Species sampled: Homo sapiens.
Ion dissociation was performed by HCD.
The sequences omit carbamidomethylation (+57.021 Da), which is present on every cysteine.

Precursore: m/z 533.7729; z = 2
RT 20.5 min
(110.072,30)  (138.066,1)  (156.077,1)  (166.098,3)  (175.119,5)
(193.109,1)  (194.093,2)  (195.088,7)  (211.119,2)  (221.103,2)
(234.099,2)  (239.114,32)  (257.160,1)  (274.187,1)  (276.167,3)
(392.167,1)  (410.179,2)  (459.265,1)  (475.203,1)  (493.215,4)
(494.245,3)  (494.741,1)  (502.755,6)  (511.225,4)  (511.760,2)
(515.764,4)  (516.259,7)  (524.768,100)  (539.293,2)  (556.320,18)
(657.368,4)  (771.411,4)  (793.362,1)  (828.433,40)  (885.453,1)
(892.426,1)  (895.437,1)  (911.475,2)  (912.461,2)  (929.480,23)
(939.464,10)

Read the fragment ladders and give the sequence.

The 2+ precursor at m/z 533.7729 corresponds to a neutral mass of 1065.531 Da.

y ladder as read from the C-terminus, with water plus a proton (19.018) as the base:
y1 175.119: +156.101 = R
y2 274.187: +99.068 = V
y4 459.265: +185.078 = possibly A + N, or G + Q (order not shown)
y5 556.320: +97.055 = P
y6 657.368: +101.048 = T
y7 771.411: +114.043 = N
y8 828.433: +57.022 = G
y9 929.480: +101.047 = T
Going from the last y ion to the whole peptide (MH+): 137.06 = H

The b series is read from the N-terminus and starts from a proton (1.007):
b2 239.114: +238.107 = possibly H + T (order not shown)
b4 410.179: +171.065 = possibly G + N (order not shown)
b5 511.225: +101.046 = T
b? 793.362: +282.137 = a gap, not read here
b? 892.426: +99.064 = V
Between the last b ion and the whole peptide (MH+ - H2O): 156.10 = R

That gives HTGNTP[185.078]VR; these steps do not settle the rest.

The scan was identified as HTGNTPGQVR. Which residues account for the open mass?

GQ accounts for the 185.078 gap (calc. 185.080).
Total: 1065.532 Da calculated, 1065.531 Da from the precursor.

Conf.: 0.99
Assignments: 524.768 is prec-H2O^2, 828.433 is y8, 239.114 is b2, 110.072 is imm H, 929.480 is y9, 556.320 is y5, 175.119 is y1, 771.411 is y7, 493.215 is b5-H2O, 657.368 is y6, 511.225 is b5, 410.179 is b4, 211.119 is a2, 539.293 is y5-NH3, 221.103 is b2-H2O, 911.475 is y9-H2O, 912.461 is y9-NH3, 274.187 is y2, 392.167 is b4-H2O, 892.426 is b9, 257.160 is y2-NH3, 459.265 is y4, 793.362 is b8